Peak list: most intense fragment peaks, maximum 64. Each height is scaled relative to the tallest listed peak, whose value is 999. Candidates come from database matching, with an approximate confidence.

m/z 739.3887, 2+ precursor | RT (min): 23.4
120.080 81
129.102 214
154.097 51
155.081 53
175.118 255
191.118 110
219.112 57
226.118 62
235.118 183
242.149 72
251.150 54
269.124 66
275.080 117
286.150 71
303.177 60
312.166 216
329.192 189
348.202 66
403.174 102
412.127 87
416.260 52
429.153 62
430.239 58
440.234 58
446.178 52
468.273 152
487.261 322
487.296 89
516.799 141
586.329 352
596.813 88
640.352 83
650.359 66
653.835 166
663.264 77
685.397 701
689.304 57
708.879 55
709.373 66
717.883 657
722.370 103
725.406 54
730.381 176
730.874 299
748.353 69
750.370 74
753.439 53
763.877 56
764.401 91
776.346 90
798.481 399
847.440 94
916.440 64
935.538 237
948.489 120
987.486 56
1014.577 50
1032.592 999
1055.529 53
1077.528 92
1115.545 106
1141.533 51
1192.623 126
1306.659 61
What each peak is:
y1+ 175.12
y3+ 329.19
y4+ 430.24
y5+ 487.26
y6+ 586.33
y7+ 685.40
y8+ 798.48
y9+ 935.54
y9++ 468.27
y10+ 1032.59
y10++ 516.80
y11+ 1192.62
y11++ 596.81
y12+ 1306.66
y12++ 653.84
b2+ 286.15
b3+ 446.18
y3-NH3+ 312.17
y10-H2O+ 1014.58
b2-NH3+ 269.12
b3-NH3+ 429.15
b5-NH3+ 663.26
b6-NH3+ 776.35
parent-H2O++ 730.38
parent-NH3++ 730.87
int. PG 155.08
int. PH 235.12
int. HI 251.15
int. NC(cam) 275.08
int. PHI 348.20
Call: (carb)-KNC(cam)PHIVVGTPGR
Confidence in the match: 99%
Intensity explained: 65%
Cleavages seen: 11 of 12

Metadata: The sample analysed here came from Homo sapiens. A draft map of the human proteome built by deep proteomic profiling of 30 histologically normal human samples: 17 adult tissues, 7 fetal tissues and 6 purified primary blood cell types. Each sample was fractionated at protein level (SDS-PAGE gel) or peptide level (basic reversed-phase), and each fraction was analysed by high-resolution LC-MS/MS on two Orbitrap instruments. The protease used was trypsin. Fragmented using HCD.